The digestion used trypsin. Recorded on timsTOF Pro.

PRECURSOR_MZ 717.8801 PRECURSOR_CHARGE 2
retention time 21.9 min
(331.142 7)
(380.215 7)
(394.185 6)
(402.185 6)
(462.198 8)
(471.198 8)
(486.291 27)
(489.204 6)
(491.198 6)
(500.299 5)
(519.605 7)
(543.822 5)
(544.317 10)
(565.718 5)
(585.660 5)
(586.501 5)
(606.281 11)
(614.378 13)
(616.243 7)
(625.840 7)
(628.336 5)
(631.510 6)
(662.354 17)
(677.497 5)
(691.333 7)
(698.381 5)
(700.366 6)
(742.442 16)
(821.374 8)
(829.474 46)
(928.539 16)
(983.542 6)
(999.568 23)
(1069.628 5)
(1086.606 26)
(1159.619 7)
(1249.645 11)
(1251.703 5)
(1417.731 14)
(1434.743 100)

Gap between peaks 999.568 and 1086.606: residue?
Gap of 87.038 observed, consistent with residue mass 87.032 for serine (S).

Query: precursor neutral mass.
The neutral mass is 1433.746 Da, from (m/z − 1.00728) × 2.

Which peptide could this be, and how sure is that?
* NAYSAVSGAKPIEK, probability 0.99

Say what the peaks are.
331.14 = b3-H2O+, 486.29 = y4+, 489.20 = b5-H2O+, 500.30 = y10++, 543.82 = y11++, 606.28 = b6+, 614.38 = y5+, 742.44 = y7+, 821.37 = b9+, 829.47 = y8+, 928.54 = y9+, 999.57 = y10+, 1086.61 = y11+, 1159.62 = b12+, 1434.74 = precursor+

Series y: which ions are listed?
y4, y5, y7, y8, y9, y10 and y11.

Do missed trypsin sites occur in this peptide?
There are none.